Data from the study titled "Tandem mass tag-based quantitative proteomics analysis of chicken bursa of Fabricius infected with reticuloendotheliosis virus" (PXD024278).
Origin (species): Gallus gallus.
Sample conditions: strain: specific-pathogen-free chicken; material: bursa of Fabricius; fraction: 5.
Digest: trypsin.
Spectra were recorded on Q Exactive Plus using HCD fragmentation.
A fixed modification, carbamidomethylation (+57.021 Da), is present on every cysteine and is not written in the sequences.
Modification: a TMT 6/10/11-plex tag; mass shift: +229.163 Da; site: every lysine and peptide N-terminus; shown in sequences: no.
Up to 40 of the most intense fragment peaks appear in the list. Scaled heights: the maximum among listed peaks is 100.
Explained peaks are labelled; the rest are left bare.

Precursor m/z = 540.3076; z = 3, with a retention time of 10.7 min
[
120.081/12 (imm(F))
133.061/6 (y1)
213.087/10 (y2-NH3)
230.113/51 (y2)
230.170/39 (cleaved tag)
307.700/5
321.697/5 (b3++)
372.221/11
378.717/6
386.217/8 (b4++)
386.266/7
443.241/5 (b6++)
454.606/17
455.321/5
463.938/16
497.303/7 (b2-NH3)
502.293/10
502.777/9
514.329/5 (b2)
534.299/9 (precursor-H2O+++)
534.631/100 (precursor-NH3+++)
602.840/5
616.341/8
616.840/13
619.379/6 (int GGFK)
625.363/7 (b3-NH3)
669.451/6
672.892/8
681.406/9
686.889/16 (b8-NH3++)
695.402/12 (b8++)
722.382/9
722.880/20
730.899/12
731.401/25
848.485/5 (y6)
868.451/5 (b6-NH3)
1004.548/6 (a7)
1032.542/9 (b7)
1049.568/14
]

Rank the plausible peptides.
RQQEGGFKPN
Confidence: 99%

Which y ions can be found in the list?
y1, y2 and y6.